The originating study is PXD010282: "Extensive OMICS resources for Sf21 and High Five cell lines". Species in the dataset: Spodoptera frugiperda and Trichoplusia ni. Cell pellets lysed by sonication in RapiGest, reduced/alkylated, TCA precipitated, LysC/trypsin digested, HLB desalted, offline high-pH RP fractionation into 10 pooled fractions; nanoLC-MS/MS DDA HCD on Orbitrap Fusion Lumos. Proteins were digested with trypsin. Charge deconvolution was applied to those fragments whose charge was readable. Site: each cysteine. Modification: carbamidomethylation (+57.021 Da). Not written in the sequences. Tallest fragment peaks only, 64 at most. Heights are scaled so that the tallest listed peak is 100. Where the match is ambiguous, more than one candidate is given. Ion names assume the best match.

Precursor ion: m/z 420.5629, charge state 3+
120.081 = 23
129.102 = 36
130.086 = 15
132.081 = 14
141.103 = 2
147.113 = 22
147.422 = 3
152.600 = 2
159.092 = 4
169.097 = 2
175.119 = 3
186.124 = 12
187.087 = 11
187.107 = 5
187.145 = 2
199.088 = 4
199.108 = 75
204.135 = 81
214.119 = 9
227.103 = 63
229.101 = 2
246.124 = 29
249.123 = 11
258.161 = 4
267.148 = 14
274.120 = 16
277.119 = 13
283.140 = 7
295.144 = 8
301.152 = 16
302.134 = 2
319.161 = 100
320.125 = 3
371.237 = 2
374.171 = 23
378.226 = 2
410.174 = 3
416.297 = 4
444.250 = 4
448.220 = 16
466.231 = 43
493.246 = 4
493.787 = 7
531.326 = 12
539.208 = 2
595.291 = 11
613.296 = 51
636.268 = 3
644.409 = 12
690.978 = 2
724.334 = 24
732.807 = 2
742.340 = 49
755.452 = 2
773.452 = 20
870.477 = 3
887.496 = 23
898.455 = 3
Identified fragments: 129.102 [y1-H2O] | 246.124 [a2] | 887.496 [y7] | 147.113 [y1] | 773.452 [y6] | 274.120 [b2] | 130.086 [y1-NH3] | 531.326 [y4] | 644.409 [y5] | 493.787 [y8(2+)] | 444.250 [y7(2+)] | 416.297 [y3] | 159.092 [imm W] | 870.477 [y7-NH3] | 378.226 [y6-H2O(2+)]
First choice: SWVNELDRLK
Probability: 99%
Next best: none found
Chemical formula: C56H90N16O17
Precursor mass error: -0.1 ppm
Intensity explained: 22%
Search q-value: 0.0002